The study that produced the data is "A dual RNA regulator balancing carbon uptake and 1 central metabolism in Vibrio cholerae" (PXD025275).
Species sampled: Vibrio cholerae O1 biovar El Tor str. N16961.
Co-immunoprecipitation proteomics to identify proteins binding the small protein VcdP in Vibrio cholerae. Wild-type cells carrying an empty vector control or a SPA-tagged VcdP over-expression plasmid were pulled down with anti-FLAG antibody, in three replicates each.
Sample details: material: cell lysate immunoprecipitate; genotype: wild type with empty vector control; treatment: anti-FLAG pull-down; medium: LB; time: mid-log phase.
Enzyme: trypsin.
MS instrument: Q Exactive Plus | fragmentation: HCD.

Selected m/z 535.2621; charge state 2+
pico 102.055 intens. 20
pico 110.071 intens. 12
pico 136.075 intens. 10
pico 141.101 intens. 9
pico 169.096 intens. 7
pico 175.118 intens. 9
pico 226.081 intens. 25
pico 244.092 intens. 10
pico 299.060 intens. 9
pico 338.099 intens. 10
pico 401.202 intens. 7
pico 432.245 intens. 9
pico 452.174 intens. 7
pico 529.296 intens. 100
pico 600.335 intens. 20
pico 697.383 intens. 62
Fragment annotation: a(1) (102.055), int(PA-CO) (141.101), int(PA) (169.096), b(2)-H2O (226.081), b(2) (244.092), y(4) (432.245), b(4)-H2O (452.174), y(5) (529.296), y(6) (600.335), y(7) (697.383)
Possible sequences:
1. ENEPAPPSTK	confident, 99%
Formula: C45H72N12O18 | Calculated mass: 1068.5088 Da | Bonds covered: 5 of 9 | Protein's organism: Vibrio cholerae | Measured neutral mass: 1068.510 Da | Residues whose order the peaks leave open: E1-N2, P7-K10